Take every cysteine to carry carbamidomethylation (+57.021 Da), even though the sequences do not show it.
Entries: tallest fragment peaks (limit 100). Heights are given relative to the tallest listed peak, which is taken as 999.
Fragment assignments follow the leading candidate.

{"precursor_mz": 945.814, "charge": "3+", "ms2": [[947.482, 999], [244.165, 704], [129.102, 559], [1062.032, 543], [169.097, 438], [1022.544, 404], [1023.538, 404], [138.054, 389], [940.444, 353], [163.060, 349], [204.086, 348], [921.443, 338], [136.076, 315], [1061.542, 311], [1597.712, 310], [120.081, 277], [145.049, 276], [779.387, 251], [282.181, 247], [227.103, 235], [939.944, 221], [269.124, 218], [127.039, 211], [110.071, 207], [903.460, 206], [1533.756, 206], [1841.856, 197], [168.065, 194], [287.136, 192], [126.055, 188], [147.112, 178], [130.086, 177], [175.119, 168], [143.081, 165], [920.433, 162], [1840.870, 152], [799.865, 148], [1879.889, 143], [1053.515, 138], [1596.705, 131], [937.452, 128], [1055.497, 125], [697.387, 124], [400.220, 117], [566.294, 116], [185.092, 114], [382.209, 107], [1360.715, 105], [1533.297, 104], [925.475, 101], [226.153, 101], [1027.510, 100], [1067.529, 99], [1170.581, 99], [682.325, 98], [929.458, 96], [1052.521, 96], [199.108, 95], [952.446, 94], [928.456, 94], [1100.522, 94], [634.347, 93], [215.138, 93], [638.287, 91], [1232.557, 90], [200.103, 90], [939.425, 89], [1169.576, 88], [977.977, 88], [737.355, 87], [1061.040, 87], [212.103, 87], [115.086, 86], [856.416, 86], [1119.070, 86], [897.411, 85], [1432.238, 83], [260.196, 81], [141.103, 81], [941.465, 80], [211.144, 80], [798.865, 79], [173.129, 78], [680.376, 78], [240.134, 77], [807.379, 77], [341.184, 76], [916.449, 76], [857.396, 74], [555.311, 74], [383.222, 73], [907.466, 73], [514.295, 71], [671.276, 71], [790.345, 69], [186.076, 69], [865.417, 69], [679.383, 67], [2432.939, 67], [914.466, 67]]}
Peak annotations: y1 +K 147.11; y2 +P 244.17; y5 +FKD 634.35; y8 +PGH 925.48; y9 +P 1022.54; y16^2+ 807.38; y18^2+ +PE 920.43; y21^2+ +PAL 1061.04; b2 +AA 143.08; b3 +G 200.10; b4 +S 287.14; b5 +I 400.22; y1-H2O 129.10; y1-NH3 130.09; y2-H2O 226.15; y3-H2O 341.18; y8-H2O 907.47; y16-NH3^2+ 798.87; y21-NH3^2+ 1052.52; b4-H2O 269.12; b5-H2O 382.21; b8-H2O 697.39; a2 115.09; int LPA 282.18; int PGHFKD 682.33; imm. H 110.07; imm. F 120.08; y9 M+1 1023.54
Candidate: AAGSITTLPALPEDGGSGAFPPGHFKDPK
Posterior probability: 90%
Alternative assignments: nothing close
Modifications: none
Molecular formula: C128H195N33O40
Calculated monoisotopic mass: 2834.4239 Da
Matched intensity: 31%
Protein match: Fibroblast growth factor 2 (FGF2, P09038)
Position in protein: 135-163
Species: Homo sapiens
Neutral mass: 2834.420 Da

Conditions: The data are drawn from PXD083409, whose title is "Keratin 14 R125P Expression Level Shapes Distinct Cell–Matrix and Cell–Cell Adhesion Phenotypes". Sample origin: Homo sapiens. Sample details: material: integrin adhesion complexes from keratinocytes; time: 72 h culture; extract: DTBP-crosslinked integrin adhesion complex isolation, in-gel trypsin digestion. Peptides were produced with trypsin as the protease. Acquired on Q Exactive HF.